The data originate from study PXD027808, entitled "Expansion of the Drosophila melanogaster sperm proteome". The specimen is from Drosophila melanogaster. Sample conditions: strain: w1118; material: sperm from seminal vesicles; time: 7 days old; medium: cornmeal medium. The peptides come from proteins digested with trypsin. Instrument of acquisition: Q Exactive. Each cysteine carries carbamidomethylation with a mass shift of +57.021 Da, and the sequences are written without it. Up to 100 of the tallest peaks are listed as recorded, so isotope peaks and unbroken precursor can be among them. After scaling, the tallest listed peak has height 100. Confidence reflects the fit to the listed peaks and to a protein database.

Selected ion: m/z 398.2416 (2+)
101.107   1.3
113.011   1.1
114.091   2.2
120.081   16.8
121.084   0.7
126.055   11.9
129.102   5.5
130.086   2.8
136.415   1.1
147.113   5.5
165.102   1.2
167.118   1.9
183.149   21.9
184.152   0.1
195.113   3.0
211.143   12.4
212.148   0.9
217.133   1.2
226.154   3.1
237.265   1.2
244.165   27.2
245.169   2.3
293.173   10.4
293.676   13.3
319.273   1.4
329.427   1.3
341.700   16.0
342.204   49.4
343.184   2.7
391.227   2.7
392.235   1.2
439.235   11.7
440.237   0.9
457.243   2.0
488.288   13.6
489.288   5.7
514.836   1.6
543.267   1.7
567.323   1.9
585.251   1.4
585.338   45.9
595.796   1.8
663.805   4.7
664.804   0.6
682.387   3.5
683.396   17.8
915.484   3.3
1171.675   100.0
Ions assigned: 585.338 (y5), 244.165 (y2), 183.149 (a2), 120.081 (F immonium), 341.700 (y6++), 488.288 (y4), 211.143 (b2), 439.235 (internal PPPF), 293.173 (y5++), 489.288 (y4 iso1), 147.113 (y1), 129.102 (y1-H2O), 682.387 (y6), 226.154 (y2-H2O), 195.113 (internal PP), 130.086 (y1-NH3), 391.227 (y3), 245.169 (y2 iso1), 167.118 (internal PP-CO), 101.107 (K immonium), 212.148 (b2 iso1), 440.237 (internal PPPF iso1), 121.084 (F immonium iso1), 184.152 (a2 iso1)
What it could be: {"IPPPFPK": "99%"}
PTMs: none; Chemical formula: C41H62N8O8; Monoisotopic mass: 794.4691 Da; Explained intensity: 49%; Bonds covered: 6 of 6; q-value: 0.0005; Neutral mass: 794.469 Da